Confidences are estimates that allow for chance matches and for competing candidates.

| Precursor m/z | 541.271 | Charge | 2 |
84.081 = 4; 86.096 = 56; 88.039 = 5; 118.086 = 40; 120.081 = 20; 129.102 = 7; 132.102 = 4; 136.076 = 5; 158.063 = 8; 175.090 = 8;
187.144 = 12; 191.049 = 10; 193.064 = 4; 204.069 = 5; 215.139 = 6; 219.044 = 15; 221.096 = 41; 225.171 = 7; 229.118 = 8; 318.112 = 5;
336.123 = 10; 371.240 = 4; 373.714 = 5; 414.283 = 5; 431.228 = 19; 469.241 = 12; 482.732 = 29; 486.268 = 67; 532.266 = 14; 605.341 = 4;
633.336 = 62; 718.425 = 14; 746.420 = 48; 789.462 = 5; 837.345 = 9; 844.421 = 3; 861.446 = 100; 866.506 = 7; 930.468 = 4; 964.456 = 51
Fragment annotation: 86.096 = imm L/I, 88.039 = imm D, 118.086 = y_1, 120.081 = imm F, 187.144 = int LT-CO, 191.049 = int DC-CO, 215.139 = int LT, 219.044 = int DC, 221.096 = y_2, 229.118 = int LD, 318.112 = y_3-H2O, 336.123 = y_3, 371.240 = b_3, 373.714 = b_6++, 431.228 = b_7++, 469.241 = b_4-NH3, 482.732 = b_8++, 486.268 = b_4, 532.266 = p-H2O++, 605.341 = a_5, 633.336 = b_5, 718.425 = a_6, 746.420 = b_6, 844.421 = b_7-NH3, 861.446 = b_7, 964.456 = b_8
Match: RLTDFLDCV
How sure: 99%
Mods: none
Molecular formula: C47H76N12O15S
Calculated mass: 1080.5274 Da
Explained intensity: 89%
Cleavages seen: 6 of 8
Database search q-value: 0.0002
Observed mass: 1080.527 Da
Stretches of unproven order: R1-T3

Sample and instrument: Biological source: Homo sapiens. Sample conditions: run type: fraction series; strain: SK-N-MC expressing HLA-A*02:01; material: cells; health: Ewing sarcoma; treatment: interferon gamma; dose: 100 IU/mL; time: 24 h; extract: HLA class I peptides (bb7.2 immunoprecipitation); fraction: 4. The peptides under study were measured in the absence of a protease digestion step. MS instrument: Orbitrap Fusion | fragmentation: HCD.